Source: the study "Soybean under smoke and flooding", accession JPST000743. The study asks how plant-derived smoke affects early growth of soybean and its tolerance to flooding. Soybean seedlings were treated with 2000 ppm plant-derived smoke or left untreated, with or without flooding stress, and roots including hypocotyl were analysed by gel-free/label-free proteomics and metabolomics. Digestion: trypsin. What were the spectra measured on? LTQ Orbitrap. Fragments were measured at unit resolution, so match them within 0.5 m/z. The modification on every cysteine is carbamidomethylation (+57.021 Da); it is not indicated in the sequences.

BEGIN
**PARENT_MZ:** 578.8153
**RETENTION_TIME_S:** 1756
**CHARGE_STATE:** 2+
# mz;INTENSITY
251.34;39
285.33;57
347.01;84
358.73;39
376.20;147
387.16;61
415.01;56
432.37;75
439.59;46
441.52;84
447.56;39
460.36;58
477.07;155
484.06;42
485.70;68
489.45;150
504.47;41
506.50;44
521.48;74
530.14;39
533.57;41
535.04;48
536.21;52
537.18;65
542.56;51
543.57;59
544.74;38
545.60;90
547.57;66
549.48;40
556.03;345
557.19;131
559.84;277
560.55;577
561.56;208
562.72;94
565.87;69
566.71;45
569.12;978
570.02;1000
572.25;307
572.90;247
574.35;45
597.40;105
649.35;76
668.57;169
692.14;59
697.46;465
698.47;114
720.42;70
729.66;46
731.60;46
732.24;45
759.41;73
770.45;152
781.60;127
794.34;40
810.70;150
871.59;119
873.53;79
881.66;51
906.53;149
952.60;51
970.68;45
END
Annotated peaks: 376.20 (y4) | 489.45 (y5) | 560.55 (y6) | 697.46 (y7) | 810.70 (y8) | 881.66 (y9) | 441.52 (y9 2+) | 952.60 (y10) | 477.07 (y10 2+) | 460.36 (b5) | 597.40 (b6) | 668.57 (b7) | 781.60 (b8) | 570.02 (p-H2O 2+) | 561.56 (y6 isotope) | 698.47 (y7 isotope)
Leading candidate: GFAALHAIGSGR
Conf.: 0.99
Formula: C51H81N17O14; Matched intensity: 42%; Cleavages seen: 7 of 11; Observed mass: 1155.616 Da